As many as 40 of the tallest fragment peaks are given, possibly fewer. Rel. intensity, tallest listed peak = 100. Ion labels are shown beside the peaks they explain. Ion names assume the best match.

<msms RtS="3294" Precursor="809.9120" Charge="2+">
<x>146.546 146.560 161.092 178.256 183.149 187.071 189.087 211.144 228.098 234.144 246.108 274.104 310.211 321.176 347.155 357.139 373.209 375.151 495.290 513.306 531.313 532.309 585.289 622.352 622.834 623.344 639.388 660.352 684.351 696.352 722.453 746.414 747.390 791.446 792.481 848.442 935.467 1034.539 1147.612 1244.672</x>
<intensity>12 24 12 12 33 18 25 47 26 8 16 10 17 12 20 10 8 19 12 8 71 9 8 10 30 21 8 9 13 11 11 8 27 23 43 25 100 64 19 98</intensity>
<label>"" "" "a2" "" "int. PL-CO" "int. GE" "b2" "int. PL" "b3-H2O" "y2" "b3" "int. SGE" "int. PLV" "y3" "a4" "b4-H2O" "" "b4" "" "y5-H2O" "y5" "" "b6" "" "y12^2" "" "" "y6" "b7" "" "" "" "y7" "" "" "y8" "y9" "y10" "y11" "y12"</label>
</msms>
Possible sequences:
* TSGEPLVSTSEPLSSK (99%)
Mods: none
Calculated mass: 1617.8097 Da
Intensity explained: 78%
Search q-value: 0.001
Protein: Leukosialin (SPN, P16150)
Protein's organism: Homo sapiens
Neutral mass: 1617.809 Da
Stretches of unproven order: T1-S2, P12-L13, S15-K16

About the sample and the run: The biological material was derived from Homo sapiens. Sample conditions: clinical group: acute myeloid leukemia; extract: HLA-bound peptides (immunoprecipitation). Enzyme: none (no digestion step). Precursors were fragmented using HCD.